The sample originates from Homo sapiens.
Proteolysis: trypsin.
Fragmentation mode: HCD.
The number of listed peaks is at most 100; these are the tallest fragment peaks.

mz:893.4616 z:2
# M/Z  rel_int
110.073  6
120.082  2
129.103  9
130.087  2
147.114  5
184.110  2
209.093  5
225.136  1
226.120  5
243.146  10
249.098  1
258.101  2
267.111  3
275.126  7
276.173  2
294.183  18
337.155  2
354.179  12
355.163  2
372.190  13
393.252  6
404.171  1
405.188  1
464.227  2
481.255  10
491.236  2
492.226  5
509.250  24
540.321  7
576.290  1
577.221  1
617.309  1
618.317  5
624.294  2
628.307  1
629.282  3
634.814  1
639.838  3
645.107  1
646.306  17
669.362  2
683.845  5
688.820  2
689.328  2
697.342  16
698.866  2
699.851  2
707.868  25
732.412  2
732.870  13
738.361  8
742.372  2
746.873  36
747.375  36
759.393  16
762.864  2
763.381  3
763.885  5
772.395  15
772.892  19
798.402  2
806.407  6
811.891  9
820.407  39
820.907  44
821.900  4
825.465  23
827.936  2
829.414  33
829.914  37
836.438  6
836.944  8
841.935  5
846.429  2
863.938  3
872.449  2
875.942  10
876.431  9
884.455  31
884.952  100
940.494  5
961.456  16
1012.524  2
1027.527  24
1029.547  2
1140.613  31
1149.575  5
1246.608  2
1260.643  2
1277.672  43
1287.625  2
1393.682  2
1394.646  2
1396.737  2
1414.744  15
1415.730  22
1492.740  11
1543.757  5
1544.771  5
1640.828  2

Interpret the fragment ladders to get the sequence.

Precursor record: m/z 893.4616 | charge 2+ | neutral mass 1784.909 Da.

Start at 19.018 (water plus a proton) and follow the y series from the C-terminus:
y1 147.114: +128.096 = K
y2 294.183: +147.069 = F
y3 393.252: +99.069 = V
y4 540.321: +147.069 = F
y5 669.362: +129.041 = E
y6 825.465: +156.103 = R
y7 940.494: +115.029 = D
y8 1027.527: +87.033 = S
y9 1140.613: +113.086 = L/I
y10 1277.672: +137.059 = H
From the final y ion to the full peptide (MH+): 508.24 = a gap, left open

The b series is read from the N-terminus and starts from a proton (1.007):
b2 243.146: +242.139 = a mass that would fit E + L/I, or K + N
b3 372.190: +129.044 = E
b4 509.250: +137.060 = H
b5 646.306: +137.056 = H
b6 759.393: +113.087 = L/I
b7 846.429: +87.036 = S
b8 961.456: +115.027 = D
b10 1246.608: +285.152 = a mass that would fit E + R, or V + W
b12 1492.740: +246.132 = a mass that would fit F + V
The whole peptide (MH+ - H2O) lies 275.17 above the last b ion, matching a mass that would fit F + K

The steps fix (242.139 Da)EHHLSDREFVFK, where a mass stands for residues that they leave open. L is written for L/I.

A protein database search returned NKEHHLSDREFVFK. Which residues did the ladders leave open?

NK weighs 242.138, for the gap of 242.139.
Calculated mass 1784.896 Da; observed 1784.909 Da.

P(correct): 0.99
Identified fragments: y1 at 147.11, y2 at 294.18, y3 at 393.25, y4 at 540.32, y5 at 669.36, y6 at 825.47, y7 at 940.49, y8 at 1027.53, y9 at 1140.61, y10 at 1277.67, y11 2+ at 707.87, y12 2+ at 772.40, y13 2+ at 836.44, b2 at 243.15, b3 at 372.19, b4 at 509.25, b5 at 646.31, b6 at 759.39, b7 at 846.43, b8 at 961.46, b10 at 1246.61, b11 2+ at 697.34, b12 at 1492.74, b12 2+ at 746.87, b13 2+ at 820.41, y1-H2O at 129.10, y1-NH3 at 130.09, y2-H2O at 276.17, y10-NH3 at 1260.64, y11-H2O 2+ at 698.87, y12-H2O 2+ at 763.38, y12-NH3 2+ at 763.89, b2-H2O at 225.14, b2-NH3 at 226.12, b3-H2O at 354.18, b3-NH3 at 355.16, b4-H2O at 491.24, b4-NH3 at 492.23, b5-NH3 at 629.28, b6-NH3 at 742.37, b11-NH3 2+ at 688.82, b12-NH3 2+ at 738.36, b13-NH3 2+ at 811.89, a4 at 481.26, a5 at 618.32, precursor-H2O 2+ at 884.46, precursor-NH3 2+ at 884.95, int EH-H2O at 249.10, int EH at 267.11, int HH at 275.13, int EHH at 404.17, Imm-H at 110.07, Imm-F at 120.08, b11-NH3 2+ iso1 at 689.33, b12 2+ iso1 at 747.38, y12 2+ iso1 at 772.89, b13 2+ iso1 at 820.91, y13 2+ iso1 at 836.94